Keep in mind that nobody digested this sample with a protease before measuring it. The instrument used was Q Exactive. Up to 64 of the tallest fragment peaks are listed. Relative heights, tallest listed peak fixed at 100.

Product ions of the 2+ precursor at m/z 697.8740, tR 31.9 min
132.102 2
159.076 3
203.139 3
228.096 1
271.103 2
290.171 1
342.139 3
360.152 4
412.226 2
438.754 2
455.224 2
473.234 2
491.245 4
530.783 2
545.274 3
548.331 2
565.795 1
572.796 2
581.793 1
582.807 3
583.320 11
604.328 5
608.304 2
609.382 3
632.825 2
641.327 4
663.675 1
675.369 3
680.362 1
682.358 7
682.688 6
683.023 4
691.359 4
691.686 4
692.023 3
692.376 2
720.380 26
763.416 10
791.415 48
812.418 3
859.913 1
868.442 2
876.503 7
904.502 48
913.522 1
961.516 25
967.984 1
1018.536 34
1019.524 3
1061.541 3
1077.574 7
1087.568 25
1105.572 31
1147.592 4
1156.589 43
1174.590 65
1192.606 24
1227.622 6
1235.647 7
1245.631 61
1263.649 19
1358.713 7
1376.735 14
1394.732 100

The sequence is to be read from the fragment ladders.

The neutral mass is 1393.733 Da for the 2+ precursor at m/z 697.8740.

y-ion series, C-terminus onward, starting at 19.018 (water plus a proton):
y1 132.102: +113.084 = L/I
y2 203.139: +71.037 = A
y3 290.171: +87.032 = S
y(n) 491.245: +201.074 = perhaps N + S (order unknown)
y(n) 604.328: +113.083 = L/I
y(n) 675.369: +71.041 = A
y(n) 812.418: +137.049 = H
Delta (MH+ - last y): 582.32 = a gap that this step does not resolve

b series, read from the N-terminus, starting from a proton (1.007):
b(n) 583.320: +582.313 = a gap that this step does not resolve
b(n) 720.380: +137.060 = H
b(n) 791.415: +71.035 = A
b(n) 904.502: +113.087 = L/I
b(n) 961.516: +57.014 = G
b(n) 1018.536: +57.020 = G
b(n) 1105.572: +87.036 = S
b(n) 1192.606: +87.034 = S
b(n) 1263.649: +71.043 = A
From the last b ion up to MH+ less water: 113.08 = L/I

The steps fix (582.313 Da)HALGGSSAL, where a mass stands for residues that they leave open. L stands for leucine or isoleucine, which have the same mass.

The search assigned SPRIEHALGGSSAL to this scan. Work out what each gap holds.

The gap of 582.313 is SPRIE, calculated 582.313.
Total: 1393.731 Da calculated, 1393.733 Da from the precursor.

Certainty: 99%
Matched peaks:
mz,ion
132.10,y1
159.08,internal SA
203.14,y2
290.17,y3
473.23,y6-H2O
491.25,y6
583.32,b5
604.33,y7
675.37,y8
720.38,b6
763.42,a7
791.42,b7
812.42,y9
876.50,a8
904.50,b8
961.52,b9
1018.54,b10
1077.57,a11
1087.57,b11-H2O
1105.57,b11
1174.59,b12-H2O
1192.61,b12
1235.65,a13
1245.63,b13-H2O
1263.65,b13
1394.73,prec